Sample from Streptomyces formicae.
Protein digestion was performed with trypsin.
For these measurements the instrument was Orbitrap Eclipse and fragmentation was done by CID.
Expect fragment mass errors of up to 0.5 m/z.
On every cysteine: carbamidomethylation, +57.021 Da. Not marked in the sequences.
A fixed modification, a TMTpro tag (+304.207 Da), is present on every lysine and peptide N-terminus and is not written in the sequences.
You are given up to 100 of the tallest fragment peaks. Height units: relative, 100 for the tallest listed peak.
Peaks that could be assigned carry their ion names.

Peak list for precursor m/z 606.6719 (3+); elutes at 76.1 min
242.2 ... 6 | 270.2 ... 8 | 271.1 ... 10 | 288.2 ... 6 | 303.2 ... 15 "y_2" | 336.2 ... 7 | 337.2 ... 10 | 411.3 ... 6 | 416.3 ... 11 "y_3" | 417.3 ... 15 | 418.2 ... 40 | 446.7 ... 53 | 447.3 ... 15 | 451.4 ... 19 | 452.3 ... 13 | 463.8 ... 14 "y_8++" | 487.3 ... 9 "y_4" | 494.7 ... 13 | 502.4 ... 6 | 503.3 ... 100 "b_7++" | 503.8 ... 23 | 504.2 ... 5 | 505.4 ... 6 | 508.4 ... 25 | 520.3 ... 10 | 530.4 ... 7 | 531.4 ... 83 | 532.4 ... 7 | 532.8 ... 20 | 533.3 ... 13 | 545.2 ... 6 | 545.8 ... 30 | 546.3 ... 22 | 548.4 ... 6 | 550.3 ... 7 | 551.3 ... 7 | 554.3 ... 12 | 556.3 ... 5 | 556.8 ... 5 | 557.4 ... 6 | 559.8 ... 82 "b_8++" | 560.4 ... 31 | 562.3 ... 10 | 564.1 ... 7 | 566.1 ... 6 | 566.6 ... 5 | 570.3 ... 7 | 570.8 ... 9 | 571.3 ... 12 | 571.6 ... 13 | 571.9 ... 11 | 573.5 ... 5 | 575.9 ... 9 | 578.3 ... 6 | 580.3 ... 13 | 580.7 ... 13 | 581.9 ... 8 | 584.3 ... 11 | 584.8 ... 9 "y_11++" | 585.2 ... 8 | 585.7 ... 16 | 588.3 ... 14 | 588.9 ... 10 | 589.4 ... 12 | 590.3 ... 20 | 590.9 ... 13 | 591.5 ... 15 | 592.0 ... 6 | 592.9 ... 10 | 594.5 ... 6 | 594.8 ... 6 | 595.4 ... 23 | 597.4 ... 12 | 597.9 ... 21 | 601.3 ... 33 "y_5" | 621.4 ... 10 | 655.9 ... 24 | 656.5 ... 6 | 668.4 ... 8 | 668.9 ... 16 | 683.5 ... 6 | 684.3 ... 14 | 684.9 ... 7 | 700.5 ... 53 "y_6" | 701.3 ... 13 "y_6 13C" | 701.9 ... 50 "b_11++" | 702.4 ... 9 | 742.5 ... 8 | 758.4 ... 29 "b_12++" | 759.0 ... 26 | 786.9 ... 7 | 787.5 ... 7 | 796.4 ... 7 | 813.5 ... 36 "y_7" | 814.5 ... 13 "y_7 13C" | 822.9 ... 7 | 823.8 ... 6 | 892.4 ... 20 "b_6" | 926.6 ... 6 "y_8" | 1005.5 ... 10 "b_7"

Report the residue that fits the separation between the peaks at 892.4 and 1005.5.
A difference of 113.1 is observed; it matches leucine or isoleucine (L/I), residue mass 113.1.

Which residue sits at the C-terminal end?
R, that is, arginine.

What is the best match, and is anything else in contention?
DTEGNALLVNALQR, probability 99%

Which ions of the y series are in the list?
y2, y3, y4, y5, y6, y7, y8 and y11.

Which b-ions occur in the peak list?
b6, b7, b8, b11 and b12.

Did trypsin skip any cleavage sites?
No missed cleavages.

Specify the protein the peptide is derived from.
Trehalose synthase (KY5_0700, A0A291Q2I5), residues 329 to 342.